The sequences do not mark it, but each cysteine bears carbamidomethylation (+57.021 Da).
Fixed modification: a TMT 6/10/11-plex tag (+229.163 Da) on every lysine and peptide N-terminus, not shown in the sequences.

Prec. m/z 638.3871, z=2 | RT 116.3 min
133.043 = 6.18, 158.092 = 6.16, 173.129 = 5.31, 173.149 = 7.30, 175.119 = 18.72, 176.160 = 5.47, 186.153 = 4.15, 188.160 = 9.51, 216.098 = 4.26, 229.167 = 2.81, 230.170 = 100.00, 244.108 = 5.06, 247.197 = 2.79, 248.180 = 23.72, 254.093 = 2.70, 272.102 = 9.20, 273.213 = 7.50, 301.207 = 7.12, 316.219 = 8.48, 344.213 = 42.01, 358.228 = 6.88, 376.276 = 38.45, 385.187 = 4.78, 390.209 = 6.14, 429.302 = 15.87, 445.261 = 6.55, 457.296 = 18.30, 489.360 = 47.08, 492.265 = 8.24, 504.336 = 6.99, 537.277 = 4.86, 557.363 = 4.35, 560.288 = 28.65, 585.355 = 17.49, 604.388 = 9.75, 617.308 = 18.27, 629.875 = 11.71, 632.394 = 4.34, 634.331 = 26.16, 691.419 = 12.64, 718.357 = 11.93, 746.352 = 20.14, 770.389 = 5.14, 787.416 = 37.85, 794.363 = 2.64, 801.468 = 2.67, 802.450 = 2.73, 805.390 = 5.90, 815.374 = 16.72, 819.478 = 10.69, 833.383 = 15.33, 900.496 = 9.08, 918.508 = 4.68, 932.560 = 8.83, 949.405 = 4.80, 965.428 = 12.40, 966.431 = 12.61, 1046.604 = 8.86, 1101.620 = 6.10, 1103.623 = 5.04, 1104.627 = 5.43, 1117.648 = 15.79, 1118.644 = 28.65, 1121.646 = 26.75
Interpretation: NLQSDLK - near certain
Precursor mass error: -0.3 ppm
Matched intensity: 47%
Backbone bonds with an ion: 6 of 6
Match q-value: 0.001
Protein: Sterile alpha motif domain-containing protein 9-like (SAMD9L, Q8IVG5)
Observed mass: 1274.760 Da
Stretches of unproven order: none
Ions assigned:
  230.17 cleaved tag
  316.22 a1
  344.21 b1
  376.28 y1
  429.30 a2
  457.30 b2
  489.36 y2
  557.36 a3
  585.36 b3
  604.39 y3
  629.88 precursor-NH3++
  691.42 y4
  770.39 b5-NH3
  787.42 b5
  801.47 y5-H2O
  802.45 y5-NH3
  819.48 y5
  900.50 b6
  932.56 y6
Probably co-isolated: AGSDGESIGNCPFSQR, charge 3, m/z 637.63; its peaks: y1 175.12, b2 358.23, y3 390.21, b3 445.26, y4 537.28, b4 560.29, b5 617.31, y5 634.33, b6 746.35, y6 794.36, b7 833.38, y8 965.43

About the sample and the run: Species sampled: Homo sapiens. Sample conditions: material: lung tissue; clinical group: never-smoker lung adenocarcinoma without EGFR or ALK alteration; extract: tryptic peptides, high-pH reversed-phase fraction, global proteome; fraction: 21. Cleaved with trypsin. Peptides were fragmented with HCD and the spectra were recorded on Q Exactive.